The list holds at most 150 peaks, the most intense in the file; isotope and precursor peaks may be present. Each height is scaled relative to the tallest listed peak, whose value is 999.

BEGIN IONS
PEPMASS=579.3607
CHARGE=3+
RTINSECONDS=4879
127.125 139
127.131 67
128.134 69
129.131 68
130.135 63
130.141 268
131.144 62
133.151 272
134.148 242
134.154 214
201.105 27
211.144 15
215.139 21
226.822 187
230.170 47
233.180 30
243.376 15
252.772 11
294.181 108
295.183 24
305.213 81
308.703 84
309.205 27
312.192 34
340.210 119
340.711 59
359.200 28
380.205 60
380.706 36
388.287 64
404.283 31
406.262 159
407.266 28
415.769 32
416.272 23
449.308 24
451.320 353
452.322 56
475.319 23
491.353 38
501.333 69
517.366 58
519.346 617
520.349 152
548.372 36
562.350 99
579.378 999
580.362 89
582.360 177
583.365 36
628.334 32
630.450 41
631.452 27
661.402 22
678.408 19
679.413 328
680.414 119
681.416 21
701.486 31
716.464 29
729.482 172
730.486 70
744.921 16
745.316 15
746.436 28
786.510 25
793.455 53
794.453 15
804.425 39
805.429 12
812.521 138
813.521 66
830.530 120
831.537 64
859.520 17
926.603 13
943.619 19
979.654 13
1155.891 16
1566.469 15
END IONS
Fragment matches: b2 (519.35), y1 (451.32), y3 (679.41), reporter ion (133.15), reporter ion (130.14), reporter ion (134.15), reporter ion (134.15), y2 (582.36), b4 (729.48), b1 (406.26), b2 iso1 (520.35), reporter ion (127.13), b5-H2O (812.52), b5 (830.53), y3 iso1 (680.41), y3++ (340.21), int(PLT-H2O) (294.18), tag ion (305.21), b4 iso1 (730.49), b2-H2O (501.33), reporter ion (128.13), reporter ion (129.13), reporter ion (127.13), b5-H2O iso1 (813.52), b5 iso1 (831.54), reporter ion (130.14), reporter ion (131.14), y3++ iso1 (340.71), y1 iso1 (452.32), y4 (793.46), a2 (491.35), y2 iso1 (583.37), int(PLT) (312.19), a4 (701.49), b1 iso1 (407.27), int(PLT-H2O) iso1 (295.18), y3-H2O (661.40), int(LT) (215.14), y3 iso2 (681.42), b6 (943.62), int(IP) (211.14), y4 iso1 (794.45)
Top candidate: (+304.21)-TIPLTLNPMK(+304.21) (confident, 99%)
Molecular formula: C67[13C]14H140N14[15N]4O20S | Monoisotopic mass: 1735.0563 Da | Mass error: +2.3 ppm | Explained intensity: 67% | Bond coverage: 8 of 9

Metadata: Enzyme: trypsin. The instrument used was Orbitrap Fusion Lumos.